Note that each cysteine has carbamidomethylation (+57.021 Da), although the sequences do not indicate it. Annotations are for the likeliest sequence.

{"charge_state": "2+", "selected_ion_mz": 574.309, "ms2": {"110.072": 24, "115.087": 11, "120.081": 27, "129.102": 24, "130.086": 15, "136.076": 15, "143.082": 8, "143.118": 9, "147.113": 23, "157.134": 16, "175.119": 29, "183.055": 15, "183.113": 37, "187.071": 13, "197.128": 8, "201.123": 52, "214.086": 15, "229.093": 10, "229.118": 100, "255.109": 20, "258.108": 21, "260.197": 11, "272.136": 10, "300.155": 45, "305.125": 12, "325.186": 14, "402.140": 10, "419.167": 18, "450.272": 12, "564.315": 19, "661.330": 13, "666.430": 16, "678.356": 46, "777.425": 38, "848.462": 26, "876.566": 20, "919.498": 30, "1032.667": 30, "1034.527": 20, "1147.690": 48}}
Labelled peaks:
115.087 AA-CO internal
129.102 y1-H2O
130.086 y1-NH3
143.082 AA internal
147.113 y1
187.071 DA internal
201.123 a2
229.093 NN internal
229.118 b2
258.108 DAA internal
260.197 y2
300.155 b3
305.125 NW[Trp->Kynurenin] internal
419.167 NNW[Trp->Kynurenin] internal
450.272 y3
564.315 y4
661.330 y5-NH3
678.356 y5
777.425 y6
848.462 y7
919.498 y8
1034.527 y9
Best hit: LDAAVNNW[Trp->Kynurenin]LK
Assignment confidence: 0.90
Chemical formula: C51H82N14O16
Theoretical neutral mass: 1146.6033 Da
Explained intensity: 61%
Cleavages seen: 9 of 9
Observed mass: 1146.603 Da

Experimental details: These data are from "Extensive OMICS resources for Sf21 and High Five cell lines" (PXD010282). The study's record names Spodoptera frugiperda and Trichoplusia ni. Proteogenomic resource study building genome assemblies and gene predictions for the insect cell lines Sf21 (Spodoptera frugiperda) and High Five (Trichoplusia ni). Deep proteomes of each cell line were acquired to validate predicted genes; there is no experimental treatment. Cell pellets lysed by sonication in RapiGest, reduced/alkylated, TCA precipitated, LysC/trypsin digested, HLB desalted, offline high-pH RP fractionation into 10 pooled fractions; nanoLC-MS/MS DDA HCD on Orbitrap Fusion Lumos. Sample details: strain: Sf21; material: cells; extract: tryptic peptides, high pH reversed-phase prefractionated; method: MaxQuant Andromeda peak list, HCD FTMS. Digestion protease: trypsin. Charge deconvolution was applied to those fragments whose charge was readable.